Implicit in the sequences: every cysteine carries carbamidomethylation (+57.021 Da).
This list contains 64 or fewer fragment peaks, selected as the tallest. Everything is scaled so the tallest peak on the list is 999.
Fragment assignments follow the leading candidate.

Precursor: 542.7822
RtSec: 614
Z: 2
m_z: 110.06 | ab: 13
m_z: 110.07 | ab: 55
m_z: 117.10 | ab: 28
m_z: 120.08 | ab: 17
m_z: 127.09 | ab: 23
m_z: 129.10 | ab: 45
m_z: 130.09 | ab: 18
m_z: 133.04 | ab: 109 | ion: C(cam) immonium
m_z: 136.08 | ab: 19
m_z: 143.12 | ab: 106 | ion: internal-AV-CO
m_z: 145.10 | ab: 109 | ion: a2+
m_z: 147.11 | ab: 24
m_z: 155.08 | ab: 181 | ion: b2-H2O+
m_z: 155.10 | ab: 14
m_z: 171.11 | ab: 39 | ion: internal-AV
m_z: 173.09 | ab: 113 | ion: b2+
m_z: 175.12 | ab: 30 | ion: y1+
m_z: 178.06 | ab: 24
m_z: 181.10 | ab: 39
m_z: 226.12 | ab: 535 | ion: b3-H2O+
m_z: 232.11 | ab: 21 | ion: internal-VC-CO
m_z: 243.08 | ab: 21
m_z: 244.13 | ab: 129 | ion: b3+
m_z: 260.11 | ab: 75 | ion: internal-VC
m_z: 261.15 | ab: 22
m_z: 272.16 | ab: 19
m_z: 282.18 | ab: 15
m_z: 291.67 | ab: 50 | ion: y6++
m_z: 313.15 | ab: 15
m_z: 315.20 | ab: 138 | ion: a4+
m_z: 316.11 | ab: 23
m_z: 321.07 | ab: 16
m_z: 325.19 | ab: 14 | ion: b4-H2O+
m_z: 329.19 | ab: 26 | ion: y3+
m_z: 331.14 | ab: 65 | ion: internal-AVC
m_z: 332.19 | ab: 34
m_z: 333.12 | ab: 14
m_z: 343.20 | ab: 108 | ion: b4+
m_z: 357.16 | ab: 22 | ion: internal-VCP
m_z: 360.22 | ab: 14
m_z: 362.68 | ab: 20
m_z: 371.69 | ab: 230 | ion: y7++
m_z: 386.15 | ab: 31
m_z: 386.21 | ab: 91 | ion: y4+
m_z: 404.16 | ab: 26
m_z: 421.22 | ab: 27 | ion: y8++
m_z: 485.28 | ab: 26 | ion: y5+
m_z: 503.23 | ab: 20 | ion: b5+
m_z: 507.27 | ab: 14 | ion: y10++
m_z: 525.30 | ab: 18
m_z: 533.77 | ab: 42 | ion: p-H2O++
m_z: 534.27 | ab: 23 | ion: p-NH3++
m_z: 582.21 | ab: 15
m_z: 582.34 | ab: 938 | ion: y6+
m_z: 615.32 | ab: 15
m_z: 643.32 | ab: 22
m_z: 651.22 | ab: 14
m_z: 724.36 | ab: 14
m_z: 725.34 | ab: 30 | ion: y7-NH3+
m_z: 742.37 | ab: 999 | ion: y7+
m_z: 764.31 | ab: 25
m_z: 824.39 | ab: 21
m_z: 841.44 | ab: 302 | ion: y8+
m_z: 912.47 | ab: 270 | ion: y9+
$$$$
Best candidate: ATAVCPVGGPR
Assignment confidence: 0.99
Lower-ranked matches: nothing close
Cleavages seen: 9 of 10; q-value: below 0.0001; Observed mass: 1083.550 Da

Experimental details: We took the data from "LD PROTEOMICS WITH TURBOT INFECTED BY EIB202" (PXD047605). Sample: Scophthalmus maximus. Experimental condition: material: liver lipid droplets; time: 48 hours post-injection; treatment: PBS injection (control). Protein digestion was performed with trypsin. The mass spectrometer used was Q Exactive HF, with HCD as the fragmentation method.